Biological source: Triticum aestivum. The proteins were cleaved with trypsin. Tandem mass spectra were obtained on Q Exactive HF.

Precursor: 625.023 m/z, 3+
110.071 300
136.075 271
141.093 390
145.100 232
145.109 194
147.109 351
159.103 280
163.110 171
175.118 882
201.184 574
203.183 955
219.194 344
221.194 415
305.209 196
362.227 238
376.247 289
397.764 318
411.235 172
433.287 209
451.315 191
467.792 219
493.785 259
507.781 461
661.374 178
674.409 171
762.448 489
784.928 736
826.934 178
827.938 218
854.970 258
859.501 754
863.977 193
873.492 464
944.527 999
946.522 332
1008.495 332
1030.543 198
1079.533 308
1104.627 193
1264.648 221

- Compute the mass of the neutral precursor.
  Taking the proton mass 1.00728 off the m/z and then multiplying by 3 gives 1872.047 Da.

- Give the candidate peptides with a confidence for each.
  [+304.2054]-GK[+304.2054]AC[+45.9877]PPIYTIR, probability 0.99

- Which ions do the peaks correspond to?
  175.118: y1; 762.448: y6; 859.501: y7; 1008.495: y8; 1079.533: y9; 362.227: b1; 397.764: b2^2; 433.287: b3^2; 507.781: b4^2; 661.374: b7^2; 784.928: b9-NH3^2; 136.075: immonium Y; 305.209: cleaved tag

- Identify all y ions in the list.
  y1, y6, y7, y8 and y9.

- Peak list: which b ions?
  b1, b2, b3, b4 and b7.

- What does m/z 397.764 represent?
  m/z 397.764 is b2^2: the first 2 residues (GK), charge 2+.